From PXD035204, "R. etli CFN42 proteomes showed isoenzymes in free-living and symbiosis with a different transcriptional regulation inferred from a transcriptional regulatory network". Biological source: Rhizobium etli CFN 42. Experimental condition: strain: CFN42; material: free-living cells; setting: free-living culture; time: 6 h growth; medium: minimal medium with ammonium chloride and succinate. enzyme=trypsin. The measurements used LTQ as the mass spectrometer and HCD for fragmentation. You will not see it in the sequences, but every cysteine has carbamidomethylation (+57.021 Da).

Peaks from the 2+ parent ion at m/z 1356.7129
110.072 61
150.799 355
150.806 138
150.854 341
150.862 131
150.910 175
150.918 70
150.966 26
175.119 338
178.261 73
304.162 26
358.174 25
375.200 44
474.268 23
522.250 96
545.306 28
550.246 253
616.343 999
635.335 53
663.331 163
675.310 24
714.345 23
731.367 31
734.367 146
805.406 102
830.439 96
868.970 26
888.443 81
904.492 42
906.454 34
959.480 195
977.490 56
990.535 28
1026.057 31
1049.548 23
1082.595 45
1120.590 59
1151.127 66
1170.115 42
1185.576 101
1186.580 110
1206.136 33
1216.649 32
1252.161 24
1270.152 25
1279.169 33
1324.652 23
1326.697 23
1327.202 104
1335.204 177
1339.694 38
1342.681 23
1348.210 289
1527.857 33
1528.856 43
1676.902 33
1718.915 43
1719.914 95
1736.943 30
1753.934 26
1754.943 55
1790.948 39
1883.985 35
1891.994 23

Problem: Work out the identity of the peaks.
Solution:
y6: 616.343
y1: 175.119
parent-17^2+: 1348.210
b5: 550.246
y9: 959.480
b6: 663.331
b7: 734.367
y11 13C: 1186.580
b8: 805.406
y11: 1185.576
a5: 522.250
y8: 830.439
b9-18: 888.443
H immonium: 110.072
b10: 977.490
a6: 635.335
y3: 375.200
b15 13C: 1528.856
y16-17: 1718.915
b9: 906.454
b15: 1527.857
y7: 731.367
y5: 545.306
y2: 304.162
b17-17^2+: 868.970
b17: 1753.934
y3-17: 358.174
y12-17: 1324.652
y7-17: 714.345
y4: 474.268

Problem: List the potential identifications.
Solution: (pyro)-QVAMHIAATAPLAIRPEEVDAAVAER - 99%